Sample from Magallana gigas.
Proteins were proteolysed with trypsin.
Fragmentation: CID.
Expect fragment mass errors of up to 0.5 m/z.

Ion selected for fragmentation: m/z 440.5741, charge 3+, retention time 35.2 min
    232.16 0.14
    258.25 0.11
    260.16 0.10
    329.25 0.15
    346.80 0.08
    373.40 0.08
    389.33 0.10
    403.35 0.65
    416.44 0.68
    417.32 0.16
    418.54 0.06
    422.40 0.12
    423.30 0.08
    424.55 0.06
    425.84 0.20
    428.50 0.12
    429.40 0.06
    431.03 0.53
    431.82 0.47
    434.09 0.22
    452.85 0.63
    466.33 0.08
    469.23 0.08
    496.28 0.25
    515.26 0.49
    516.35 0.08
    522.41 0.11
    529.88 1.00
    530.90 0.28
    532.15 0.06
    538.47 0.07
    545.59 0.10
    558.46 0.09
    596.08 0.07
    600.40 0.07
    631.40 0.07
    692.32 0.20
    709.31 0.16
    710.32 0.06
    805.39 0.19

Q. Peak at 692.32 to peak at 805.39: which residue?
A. The gap equals 113.07 and corresponds to leucine or isoleucine (L/I), which has a residue mass of 113.08.

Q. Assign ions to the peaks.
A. 232.16 -> y2 +GR; 329.25 -> y3 +P; 515.26 -> y5 +VS; 258.25 -> y5++; 692.32 -> b6; 346.80 -> b6++; 805.39 -> b7 +I; 403.35 -> b7++; 452.85 -> b8++ +V; 496.28 -> b9++ +S; 529.88 -> y10-H2O++; 516.35 -> y5 iso1

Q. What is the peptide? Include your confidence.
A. SRPTSYIVSPGR
Confidence: secure

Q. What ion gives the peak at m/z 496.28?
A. The ion observed at m/z 496.28 is b9++. It represents the first 9 residues (SRPTSYIVS), charge 2+.

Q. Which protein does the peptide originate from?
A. non-specific protein-tyrosine kinase (CGI_10014126, K1P9Y6), residues 160 to 171; number of other genes with the same peptide: 2.